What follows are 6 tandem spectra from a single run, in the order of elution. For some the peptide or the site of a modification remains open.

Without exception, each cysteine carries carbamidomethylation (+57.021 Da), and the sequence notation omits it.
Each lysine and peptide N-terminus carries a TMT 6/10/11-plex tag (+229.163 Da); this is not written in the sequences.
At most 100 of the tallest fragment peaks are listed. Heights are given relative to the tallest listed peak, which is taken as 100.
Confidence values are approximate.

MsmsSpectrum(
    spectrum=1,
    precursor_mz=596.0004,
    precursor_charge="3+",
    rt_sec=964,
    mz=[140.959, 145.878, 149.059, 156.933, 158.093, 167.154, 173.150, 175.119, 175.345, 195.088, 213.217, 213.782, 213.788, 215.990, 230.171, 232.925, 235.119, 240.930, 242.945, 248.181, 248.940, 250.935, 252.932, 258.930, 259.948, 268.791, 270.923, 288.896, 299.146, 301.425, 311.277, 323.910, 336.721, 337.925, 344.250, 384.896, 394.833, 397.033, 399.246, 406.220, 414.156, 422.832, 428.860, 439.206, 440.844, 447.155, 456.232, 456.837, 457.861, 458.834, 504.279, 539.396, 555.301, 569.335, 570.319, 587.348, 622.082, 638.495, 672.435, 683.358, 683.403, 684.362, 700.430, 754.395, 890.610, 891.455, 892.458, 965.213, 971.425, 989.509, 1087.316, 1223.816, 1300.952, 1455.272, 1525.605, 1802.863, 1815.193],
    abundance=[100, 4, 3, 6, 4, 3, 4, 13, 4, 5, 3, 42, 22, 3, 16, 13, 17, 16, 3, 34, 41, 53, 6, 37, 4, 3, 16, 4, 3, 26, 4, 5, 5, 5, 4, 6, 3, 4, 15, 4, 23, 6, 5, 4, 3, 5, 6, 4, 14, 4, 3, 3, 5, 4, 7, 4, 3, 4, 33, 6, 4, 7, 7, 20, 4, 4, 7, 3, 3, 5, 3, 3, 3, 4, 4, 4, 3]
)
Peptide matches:
1. RGGSLPPHAQVHGSR via the M+1 peak	90%
Modifications: only the fixed ones
Share of listed intensity explained: 21%
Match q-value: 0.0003
Explained peaks: [(158.093, "y1-NH3"), (175.119, "y1"), (230.171, "tag ion"), (399.246, "b6++"), (439.206, "y4-NH3"), (456.232, "y4"), (555.301, "y5"), (569.335, "b4-H2O"), (570.319, "b4-NH3"), (587.348, "b4"), (672.435, "a5"), (683.358, "y6"), (683.403, "b5-NH3"), (684.362, "y6 13C"), (700.430, "b5"), (754.395, "y7"), (891.455, "y8"), (892.458, "y8 13C")]

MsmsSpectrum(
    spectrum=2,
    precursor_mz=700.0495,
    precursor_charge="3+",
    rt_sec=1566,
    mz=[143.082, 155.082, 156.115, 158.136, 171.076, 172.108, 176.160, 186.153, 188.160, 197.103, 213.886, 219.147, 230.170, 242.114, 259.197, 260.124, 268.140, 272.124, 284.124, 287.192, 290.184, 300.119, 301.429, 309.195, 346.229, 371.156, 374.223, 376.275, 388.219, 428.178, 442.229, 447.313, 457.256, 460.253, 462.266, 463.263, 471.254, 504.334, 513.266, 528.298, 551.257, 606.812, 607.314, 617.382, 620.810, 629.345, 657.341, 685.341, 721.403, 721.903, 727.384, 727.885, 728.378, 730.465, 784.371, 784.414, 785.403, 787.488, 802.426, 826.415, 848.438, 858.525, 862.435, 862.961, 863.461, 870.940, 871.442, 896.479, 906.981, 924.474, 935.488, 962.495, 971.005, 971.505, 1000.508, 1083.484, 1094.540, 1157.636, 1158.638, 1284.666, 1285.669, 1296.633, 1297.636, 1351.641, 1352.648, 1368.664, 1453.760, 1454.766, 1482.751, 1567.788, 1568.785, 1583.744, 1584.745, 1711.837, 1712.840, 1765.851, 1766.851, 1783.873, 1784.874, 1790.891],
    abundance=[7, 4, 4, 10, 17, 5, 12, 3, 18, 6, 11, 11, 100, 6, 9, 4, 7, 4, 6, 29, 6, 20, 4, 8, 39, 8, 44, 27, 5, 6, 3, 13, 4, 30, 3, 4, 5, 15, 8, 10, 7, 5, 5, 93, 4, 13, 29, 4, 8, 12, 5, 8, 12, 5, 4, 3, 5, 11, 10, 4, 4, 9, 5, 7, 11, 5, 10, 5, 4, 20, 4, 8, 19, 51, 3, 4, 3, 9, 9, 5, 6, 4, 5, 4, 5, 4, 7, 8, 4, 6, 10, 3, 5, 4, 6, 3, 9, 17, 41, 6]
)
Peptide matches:
1. GSPGEAGRP[Oxidation]GEAGLP[Oxidation]GAK	75%
Explained peaks: [(230.170, "tag ion"), (242.114, "int. SPG"), (259.197, "a1"), (284.124, "int. PGE"), (287.192, "b1"), (300.119, "int. P[Oxidation]GE"), (309.195, "y4++"), (346.229, "a2"), (371.156, "int. SPGE"), (374.223, "b2"), (376.275, "y1"), (428.178, "int. P[Oxidation]GEAG"), (447.313, "y2"), (471.254, "b8++"), (504.334, "y3"), (528.298, "b4"), (617.382, "y4"), (620.810, "b11++"), (629.345, "a5"), (657.341, "b5"), (721.403, "y13++"), (721.903, "y13++ 13C"), (728.378, "b6"), (730.465, "y5"), (785.403, "b7"), (787.488, "y6"), (826.415, "b16++"), (858.525, "y7"), (862.961, "y16++"), (863.461, "y16++ 13C"), (924.474, "b8-NH3"), (1094.540, "b10-NH3"), (1157.636, "y10"), (1158.638, "y10 13C"), (1351.641, "b13-NH3"), (1352.648, "b13-NH3 13C"), (1368.664, "b13")]

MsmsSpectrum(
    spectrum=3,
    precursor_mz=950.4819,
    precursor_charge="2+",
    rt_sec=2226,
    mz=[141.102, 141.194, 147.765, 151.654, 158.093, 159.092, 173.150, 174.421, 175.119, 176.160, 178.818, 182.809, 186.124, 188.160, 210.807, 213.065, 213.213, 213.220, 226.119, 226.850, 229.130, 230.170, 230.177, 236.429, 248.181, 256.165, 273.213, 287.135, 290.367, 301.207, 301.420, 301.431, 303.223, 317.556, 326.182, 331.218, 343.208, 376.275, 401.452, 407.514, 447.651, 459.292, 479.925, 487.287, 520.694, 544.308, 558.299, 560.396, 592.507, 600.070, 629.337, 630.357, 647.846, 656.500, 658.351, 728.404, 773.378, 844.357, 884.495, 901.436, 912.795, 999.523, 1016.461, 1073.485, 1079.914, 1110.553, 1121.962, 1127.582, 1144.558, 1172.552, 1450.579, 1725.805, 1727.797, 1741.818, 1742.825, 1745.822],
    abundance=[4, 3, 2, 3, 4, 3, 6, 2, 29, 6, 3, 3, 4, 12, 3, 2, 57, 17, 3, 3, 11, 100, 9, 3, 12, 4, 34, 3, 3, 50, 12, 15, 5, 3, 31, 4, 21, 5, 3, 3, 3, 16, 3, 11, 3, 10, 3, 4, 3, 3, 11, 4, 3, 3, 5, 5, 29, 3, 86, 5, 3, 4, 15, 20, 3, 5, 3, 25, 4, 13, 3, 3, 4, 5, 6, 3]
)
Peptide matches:
1. AWGNN[Deamidated]QDGVVASQPAR	99%
Modifications: deamidation on N5
Share of listed intensity explained: 68%
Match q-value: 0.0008
Explained peaks: [(158.093, "y1-NH3"), (159.092, "imm W"), (175.119, "y1"), (226.119, "int. QP"), (229.130, "y2-NH3"), (230.170, "tag ion"), (256.165, "int. GVV"), (273.213, "a1"), (287.135, "int. ASQ"), (301.207, "b1"), (326.182, "y3-NH3"), (343.208, "y3"), (459.292, "a2"), (487.287, "b2"), (544.308, "b3"), (558.299, "y5"), (629.337, "y6"), (630.357, "a4"), (658.351, "b4"), (728.404, "y7"), (773.378, "b5"), (884.495, "y9"), (901.436, "b6"), (999.523, "y10"), (1016.461, "b7"), (1073.485, "b8"), (1110.553, "y11-NH3"), (1127.582, "y11"), (1144.558, "a9"), (1172.552, "b9")]

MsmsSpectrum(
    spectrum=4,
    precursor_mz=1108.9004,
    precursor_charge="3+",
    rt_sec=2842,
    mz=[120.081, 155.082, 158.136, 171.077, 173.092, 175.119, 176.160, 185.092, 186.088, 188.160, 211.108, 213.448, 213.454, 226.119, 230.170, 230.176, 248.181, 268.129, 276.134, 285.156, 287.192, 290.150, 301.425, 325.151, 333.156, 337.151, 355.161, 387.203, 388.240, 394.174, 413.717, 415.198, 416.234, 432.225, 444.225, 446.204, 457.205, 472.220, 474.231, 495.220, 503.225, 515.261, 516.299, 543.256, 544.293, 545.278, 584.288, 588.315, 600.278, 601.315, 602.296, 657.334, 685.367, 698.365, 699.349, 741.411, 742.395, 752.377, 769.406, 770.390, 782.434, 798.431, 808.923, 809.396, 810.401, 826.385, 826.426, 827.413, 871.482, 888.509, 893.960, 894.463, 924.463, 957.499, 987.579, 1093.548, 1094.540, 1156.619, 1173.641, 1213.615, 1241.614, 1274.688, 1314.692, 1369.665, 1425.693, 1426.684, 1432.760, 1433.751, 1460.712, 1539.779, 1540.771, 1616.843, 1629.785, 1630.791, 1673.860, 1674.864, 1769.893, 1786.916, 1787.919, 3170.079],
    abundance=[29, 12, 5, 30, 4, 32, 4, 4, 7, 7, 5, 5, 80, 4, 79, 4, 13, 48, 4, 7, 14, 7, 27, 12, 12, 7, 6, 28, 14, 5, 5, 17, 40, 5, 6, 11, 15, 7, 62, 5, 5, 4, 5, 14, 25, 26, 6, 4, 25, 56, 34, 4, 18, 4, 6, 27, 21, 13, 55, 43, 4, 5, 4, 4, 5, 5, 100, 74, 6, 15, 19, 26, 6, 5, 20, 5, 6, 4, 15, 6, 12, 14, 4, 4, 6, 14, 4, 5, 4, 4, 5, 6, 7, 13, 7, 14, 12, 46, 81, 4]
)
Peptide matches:
1. GEQGPAGPP[Oxidation]GFQGLP[Oxidation]GPSGTTGEVGKP[Oxidation]GER	70%
Explained peaks: [(120.081, "imm F"), (155.082, "int. GP"), (171.077, "int. P[Oxidation]G"), (175.119, "y1"), (185.092, "int. PS"), (186.088, "int. QG"), (211.108, "int. PP[Oxidation]"), (226.119, "int. GPA"), (230.170, "tag ion"), (268.129, "int. GPP[Oxidation]"), (276.134, "int. FQ"), (287.192, "b1"), (325.151, "int. GPP[Oxidation]G"), (333.156, "int. GFQ"), (355.161, "int. P[Oxidation]GPS"), (388.240, "a2"), (415.198, "int. PP[Oxidation]GF"), (416.234, "b2"), (446.204, "int. P[Oxidation]GFQ"), (457.205, "y4-NH3"), (474.231, "y4"), (503.225, "int. P[Oxidation]GFQG"), (516.299, "a3"), (543.256, "int. PP[Oxidation]GFQ"), (544.293, "b3"), (584.288, "b4-NH3"), (600.278, "int. PP[Oxidation]GFQG"), (601.315, "b4"), (698.365, "b5"), (741.411, "a6"), (752.377, "b6-NH3"), (769.406, "b6"), (798.431, "a7"), (808.923, "y14++"), (809.396, "b7-NH3"), (826.426, "b7"), (871.482, "y6-NH3"), (888.509, "y6"), (893.960, "y16++"), (894.463, "y16++ 13C"), (987.579, "y7"), (1093.548, "b10"), (1156.619, "y9-NH3"), (1173.641, "y9"), (1241.614, "y23-NH3++"), (1274.688, "y10"), (1425.693, "b13"), (1432.760, "y12"), (1433.751, "y12 13C"), (1616.843, "y14"), (1673.860, "y15"), (1769.893, "y16-NH3"), (1786.916, "y16"), (1787.919, "y16 13C")]

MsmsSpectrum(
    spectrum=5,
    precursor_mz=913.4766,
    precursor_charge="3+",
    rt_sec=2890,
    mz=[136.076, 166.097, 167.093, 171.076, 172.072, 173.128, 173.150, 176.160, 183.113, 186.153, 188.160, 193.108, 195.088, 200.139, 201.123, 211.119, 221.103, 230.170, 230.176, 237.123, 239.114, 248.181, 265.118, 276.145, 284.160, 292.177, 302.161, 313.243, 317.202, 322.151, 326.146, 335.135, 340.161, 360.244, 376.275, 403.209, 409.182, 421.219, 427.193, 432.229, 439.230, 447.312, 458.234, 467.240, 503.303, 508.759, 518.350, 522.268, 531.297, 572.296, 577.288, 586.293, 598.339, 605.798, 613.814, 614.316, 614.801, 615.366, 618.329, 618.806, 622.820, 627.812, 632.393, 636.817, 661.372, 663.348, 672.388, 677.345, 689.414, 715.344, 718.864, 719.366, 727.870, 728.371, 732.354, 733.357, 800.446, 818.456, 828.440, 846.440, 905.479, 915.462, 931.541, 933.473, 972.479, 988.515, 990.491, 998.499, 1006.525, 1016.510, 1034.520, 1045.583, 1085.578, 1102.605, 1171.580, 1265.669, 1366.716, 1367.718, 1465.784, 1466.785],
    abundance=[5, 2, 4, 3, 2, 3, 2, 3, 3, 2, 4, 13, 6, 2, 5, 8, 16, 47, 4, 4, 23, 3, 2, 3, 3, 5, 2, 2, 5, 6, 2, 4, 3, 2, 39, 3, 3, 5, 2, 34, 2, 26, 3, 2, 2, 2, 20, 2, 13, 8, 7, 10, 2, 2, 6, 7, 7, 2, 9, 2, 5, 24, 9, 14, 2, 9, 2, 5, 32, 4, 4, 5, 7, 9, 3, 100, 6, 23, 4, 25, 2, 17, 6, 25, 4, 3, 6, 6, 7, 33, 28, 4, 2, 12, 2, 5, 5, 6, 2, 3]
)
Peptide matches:
1. SDVSDISTHTVTYGNIEGNAAK via the M+1 peak	99%
Modifications: only the fixed ones
Share of listed intensity explained: 81%
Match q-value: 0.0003
Explained peaks: [(136.076, "imm Y"), (172.072, "int. GN"), (173.128, "int. IS-CO"), (183.113, "int. IS-H2O"), (201.123, "int. IS"), (211.119, "int. TH-CO"), (221.103, "int. TH-H2O"), (230.170, "tag ion"), (237.123, "int. TY-CO"), (239.114, "int. TH"), (265.118, "int. TY"), (317.202, "b1"), (322.151, "int. THT-H2O"), (326.146, "int. STH"), (335.135, "int. YGN"), (340.161, "int. THT"), (376.275, "y1"), (427.193, "int. STHT"), (432.229, "b2"), (439.230, "int. ISTH"), (447.312, "y2"), (503.303, "a3"), (518.350, "y3"), (531.297, "b3"), (577.288, "b9-H2O++"), (586.293, "b9++"), (615.366, "y4-NH3"), (618.329, "b4"), (627.812, "b10-H2O++"), (632.393, "y4"), (636.817, "b10++"), (672.388, "y5-NH3"), (677.345, "b11-H2O++"), (689.414, "y5"), (715.344, "b5-H2O"), (727.870, "b12-H2O++"), (728.371, "b12-H2O++ 13C"), (733.357, "b5"), (800.446, "y6-H2O"), (818.456, "y6"), (846.440, "b6"), (905.479, "a7"), (915.462, "b7-H2O"), (931.541, "y7"), (933.473, "b7"), (1006.525, "a8"), (1016.510, "b8-H2O"), (1034.520, "b8"), (1045.583, "y8"), (1085.578, "y9-NH3"), (1102.605, "y9"), (1171.580, "b9"), (1265.669, "y10"), (1366.716, "y11"), (1367.718, "y11 13C"), (1465.784, "y12"), (1466.785, "y12 13C")]

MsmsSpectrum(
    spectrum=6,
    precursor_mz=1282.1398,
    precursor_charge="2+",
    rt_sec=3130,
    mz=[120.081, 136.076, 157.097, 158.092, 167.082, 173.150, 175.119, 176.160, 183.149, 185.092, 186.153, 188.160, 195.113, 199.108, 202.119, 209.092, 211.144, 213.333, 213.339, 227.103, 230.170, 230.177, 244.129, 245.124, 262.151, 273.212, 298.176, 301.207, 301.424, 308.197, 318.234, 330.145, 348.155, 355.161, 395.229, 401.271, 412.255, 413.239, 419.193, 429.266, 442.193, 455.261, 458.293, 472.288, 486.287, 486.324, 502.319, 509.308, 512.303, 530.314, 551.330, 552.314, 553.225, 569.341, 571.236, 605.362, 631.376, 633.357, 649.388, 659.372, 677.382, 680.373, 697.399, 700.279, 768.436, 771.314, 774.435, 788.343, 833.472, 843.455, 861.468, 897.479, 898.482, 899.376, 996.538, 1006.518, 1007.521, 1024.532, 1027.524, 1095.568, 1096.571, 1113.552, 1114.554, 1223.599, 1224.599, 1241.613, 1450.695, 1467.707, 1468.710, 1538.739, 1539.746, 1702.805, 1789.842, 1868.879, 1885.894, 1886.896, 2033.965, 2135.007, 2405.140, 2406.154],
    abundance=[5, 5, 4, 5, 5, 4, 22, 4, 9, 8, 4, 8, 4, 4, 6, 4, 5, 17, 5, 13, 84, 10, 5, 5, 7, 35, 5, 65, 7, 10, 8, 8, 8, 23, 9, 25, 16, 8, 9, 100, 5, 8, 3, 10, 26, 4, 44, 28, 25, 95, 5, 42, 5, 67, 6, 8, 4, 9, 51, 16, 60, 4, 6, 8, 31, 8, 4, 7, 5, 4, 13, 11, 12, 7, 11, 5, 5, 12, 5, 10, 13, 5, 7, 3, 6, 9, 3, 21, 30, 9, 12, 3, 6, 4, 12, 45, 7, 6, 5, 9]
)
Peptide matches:
1. AQTFPSYAPEQSEEAQPPLSR via the M+1 peak	99%
Modifications: only the fixed ones
Share of listed intensity explained: 83%
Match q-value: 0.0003
Explained peaks: [(120.081, "imm F"), (136.076, "imm Y"), (157.097, "int. PS-CO"), (158.092, "y1-NH3"), (167.082, "int. PS-H2O"), (175.119, "y1"), (183.149, "int. PL-CO"), (185.092, "int. PS"), (195.113, "int. PP"), (199.108, "int. PE-CO"), (209.092, "int. PE-H2O"), (211.144, "int. PL"), (227.103, "int. PE"), (230.170, "tag ion"), (245.124, "y2-NH3"), (262.151, "y2"), (273.212, "a1"), (298.176, "int. PLS"), (301.207, "b1"), (308.197, "int. PPL"), (330.145, "int. PSY-H2O"), (348.155, "int. PSY"), (355.161, "int. PEQ"), (395.229, "int. PPLS"), (401.271, "a2"), (419.193, "int. PSYA"), (429.266, "b2"), (442.193, "int. PEQS"), (455.261, "y4-NH3"), (472.288, "y4"), (502.319, "a3"), (512.303, "b3-H2O"), (530.314, "b3"), (551.330, "y5-H2O"), (552.314, "y5-NH3"), (569.341, "y5"), (571.236, "int. PEQSE"), (649.388, "a4"), (659.372, "b4-H2O"), (677.382, "b4"), (680.373, "y6-NH3"), (697.399, "y6"), (700.279, "int. PEQSEE"), (768.436, "y7"), (774.435, "b5"), (833.472, "a6"), (843.455, "b6-H2O"), (861.468, "b6"), (897.479, "y8"), (898.482, "y8 13C"), (996.538, "a7"), (1006.518, "b7-H2O"), (1007.521, "b7-H2O 13C"), (1024.532, "b7"), (1095.568, "b8"), (1096.571, "b8 13C"), (1113.552, "y10"), (1114.554, "y10 13C"), (1223.599, "y11-H2O"), (1224.599, "y11-H2O 13C"), (1241.613, "y11"), (1467.707, "y13"), (1468.710, "y13 13C"), (1538.739, "y14"), (1539.746, "y14 13C"), (1868.879, "y17-NH3"), (1885.894, "y17"), (1886.896, "y17 13C")]

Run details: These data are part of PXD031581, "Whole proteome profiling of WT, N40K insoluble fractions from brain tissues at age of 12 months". In terms of species, the sample is from Mus musculus. Sample conditions: run type: fraction series; material: hippocampus; time: 12 months of age; extract: RIPA-insoluble fraction (8 M urea, 2% SDS); tmt mix: wild type and N40K transgenic; fraction: 34. Enzymatic digestion was performed using trypsin. Mass spectrometer Q Exactive HF, fragmentation HCD.